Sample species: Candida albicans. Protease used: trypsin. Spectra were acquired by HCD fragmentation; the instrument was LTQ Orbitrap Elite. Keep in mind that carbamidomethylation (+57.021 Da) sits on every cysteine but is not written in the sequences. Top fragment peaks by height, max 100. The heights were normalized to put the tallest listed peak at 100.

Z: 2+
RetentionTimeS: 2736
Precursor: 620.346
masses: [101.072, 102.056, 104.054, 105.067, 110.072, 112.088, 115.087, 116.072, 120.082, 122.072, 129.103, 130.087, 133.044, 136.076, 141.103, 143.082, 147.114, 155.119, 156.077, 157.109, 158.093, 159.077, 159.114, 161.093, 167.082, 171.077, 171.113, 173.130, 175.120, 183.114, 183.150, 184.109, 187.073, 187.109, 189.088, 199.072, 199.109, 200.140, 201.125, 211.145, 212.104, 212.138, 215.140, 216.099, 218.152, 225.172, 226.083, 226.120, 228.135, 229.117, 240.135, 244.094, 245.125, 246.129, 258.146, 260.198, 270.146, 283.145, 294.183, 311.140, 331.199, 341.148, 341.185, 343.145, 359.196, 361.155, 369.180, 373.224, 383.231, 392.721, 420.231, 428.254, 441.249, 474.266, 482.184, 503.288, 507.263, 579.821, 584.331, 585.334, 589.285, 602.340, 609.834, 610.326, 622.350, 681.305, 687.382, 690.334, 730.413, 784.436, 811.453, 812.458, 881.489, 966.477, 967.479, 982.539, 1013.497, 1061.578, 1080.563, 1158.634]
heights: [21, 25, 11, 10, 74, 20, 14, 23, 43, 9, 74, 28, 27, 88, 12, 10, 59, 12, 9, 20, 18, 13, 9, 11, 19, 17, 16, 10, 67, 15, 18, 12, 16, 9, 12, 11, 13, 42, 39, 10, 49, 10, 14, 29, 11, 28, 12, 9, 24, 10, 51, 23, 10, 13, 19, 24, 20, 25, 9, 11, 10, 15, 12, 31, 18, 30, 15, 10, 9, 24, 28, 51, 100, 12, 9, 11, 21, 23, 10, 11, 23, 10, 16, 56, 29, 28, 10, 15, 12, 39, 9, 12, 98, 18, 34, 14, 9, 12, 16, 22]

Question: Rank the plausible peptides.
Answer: ASVTPPNVTPTR
P(correct): 0.90

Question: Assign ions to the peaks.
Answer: 175.120: y1 | 373.224: y3 | 474.266: y4 | 687.382: y6 | 784.436: y7 | 392.721: y7 2+ | 881.489: y8 | 441.249: y8 2+ | 982.539: y9 | 159.077: b2 | 258.146: b3 | 359.196: b4 | 157.109: y1-H2O | 158.093: y1-NH3 | 240.135: b3-H2O | 341.185: b4-H2O | 331.199: a4 | 610.326: internal-PNVTPT | 112.088: imm. R-NH3

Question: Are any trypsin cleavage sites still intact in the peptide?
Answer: None.

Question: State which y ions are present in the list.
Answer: y1, y3, y4, y6, y7, y8 and y9.